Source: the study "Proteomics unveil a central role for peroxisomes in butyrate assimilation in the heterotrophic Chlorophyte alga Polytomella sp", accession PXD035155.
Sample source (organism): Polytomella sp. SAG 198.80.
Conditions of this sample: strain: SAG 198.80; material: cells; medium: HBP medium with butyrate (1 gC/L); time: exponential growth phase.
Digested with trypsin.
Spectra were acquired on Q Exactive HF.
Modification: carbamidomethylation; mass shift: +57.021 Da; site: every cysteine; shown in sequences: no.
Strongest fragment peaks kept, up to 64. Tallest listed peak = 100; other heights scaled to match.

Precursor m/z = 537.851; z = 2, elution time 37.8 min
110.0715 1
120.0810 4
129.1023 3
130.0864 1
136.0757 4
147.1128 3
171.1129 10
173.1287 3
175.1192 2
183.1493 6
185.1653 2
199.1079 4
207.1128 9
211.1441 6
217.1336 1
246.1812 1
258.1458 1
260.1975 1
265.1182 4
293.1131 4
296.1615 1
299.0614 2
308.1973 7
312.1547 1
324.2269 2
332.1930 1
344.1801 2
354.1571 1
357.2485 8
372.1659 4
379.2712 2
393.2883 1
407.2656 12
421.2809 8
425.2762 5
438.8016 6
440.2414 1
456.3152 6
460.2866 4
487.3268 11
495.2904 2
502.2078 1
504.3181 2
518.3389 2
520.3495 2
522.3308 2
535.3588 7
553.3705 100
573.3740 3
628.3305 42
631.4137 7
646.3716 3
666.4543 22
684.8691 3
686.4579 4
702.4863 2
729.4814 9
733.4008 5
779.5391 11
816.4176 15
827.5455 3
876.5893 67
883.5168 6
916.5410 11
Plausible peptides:
  TPPLLPPLVK | secure, 99%
PTMs: none
Formula: C53H91N11O12
Matched intensity: 61%
Backbone bonds with an ion: 8 of 9
Observed mass: 1073.687 Da
Order not shown by the fragments: P7-L8
Annotated peaks: 553.3705 (y5), 876.5893 (y8), 666.4543 (y6), 407.2656 (PPLV internal), 779.5391 (y7), 487.3268 (y9(2+)), 171.1129 (a2), 421.2809 (PPLL internal), 308.1973 (PPL internal), 631.4137 (PLLPPL internal), 438.8016 (y8(2+)), 183.1493 (PL-CO internal), 456.3152 (y4), 211.1441 (PL internal), 199.1079 (b2), 147.1128 (y1), 129.1023 (y1-H2O), 324.2269 (PLL internal), 504.3181 (b5-H2O), 522.3308 (b5), 246.1812 (y2), 130.0864 (y1-NH3), 296.1615 (b3)